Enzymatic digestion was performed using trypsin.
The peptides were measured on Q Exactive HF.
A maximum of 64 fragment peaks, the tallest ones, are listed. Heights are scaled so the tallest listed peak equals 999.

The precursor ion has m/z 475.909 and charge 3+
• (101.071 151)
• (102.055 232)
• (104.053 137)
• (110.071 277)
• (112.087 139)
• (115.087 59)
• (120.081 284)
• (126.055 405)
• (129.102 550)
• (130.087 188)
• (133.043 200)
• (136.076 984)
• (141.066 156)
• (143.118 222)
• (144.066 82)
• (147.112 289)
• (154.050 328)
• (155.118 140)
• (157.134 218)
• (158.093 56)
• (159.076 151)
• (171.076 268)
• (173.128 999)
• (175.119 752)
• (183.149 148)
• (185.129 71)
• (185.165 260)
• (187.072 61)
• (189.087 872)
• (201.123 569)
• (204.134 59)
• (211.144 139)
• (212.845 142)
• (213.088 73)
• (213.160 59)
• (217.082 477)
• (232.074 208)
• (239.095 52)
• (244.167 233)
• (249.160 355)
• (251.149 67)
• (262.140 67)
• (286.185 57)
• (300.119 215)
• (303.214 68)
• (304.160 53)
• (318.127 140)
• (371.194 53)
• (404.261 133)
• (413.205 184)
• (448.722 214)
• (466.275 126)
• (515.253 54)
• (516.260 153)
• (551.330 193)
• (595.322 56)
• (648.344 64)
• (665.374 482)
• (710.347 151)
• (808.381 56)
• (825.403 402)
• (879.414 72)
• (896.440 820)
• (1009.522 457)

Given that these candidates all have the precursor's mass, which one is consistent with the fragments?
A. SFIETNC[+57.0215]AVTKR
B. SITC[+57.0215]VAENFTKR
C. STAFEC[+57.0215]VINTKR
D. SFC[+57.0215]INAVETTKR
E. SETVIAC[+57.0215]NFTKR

Select E (SETVIAC[+57.0215]NFTKR).

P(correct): 99%
Assignments: 102.06 (imm. E); 112.09 (imm. R-NH3); 120.08 (imm. F); 133.04 (imm. C(cam)); 158.09 (y1-NH3); 175.12 (y1); 189.09 (a2); 217.08 (b2); 286.19 (y2-NH3); 300.12 (b3-H2O); 303.21 (y2); 318.13 (b3); 404.26 (y3); 413.21 (y6²⁺); 448.72 (y7²⁺); 551.33 (y4); 648.34 (y5-NH3); 665.37 (y5); 808.38 (y6-NH3); 825.40 (y6); 879.41 (y7-NH3); 896.44 (y7); 1009.52 (y8)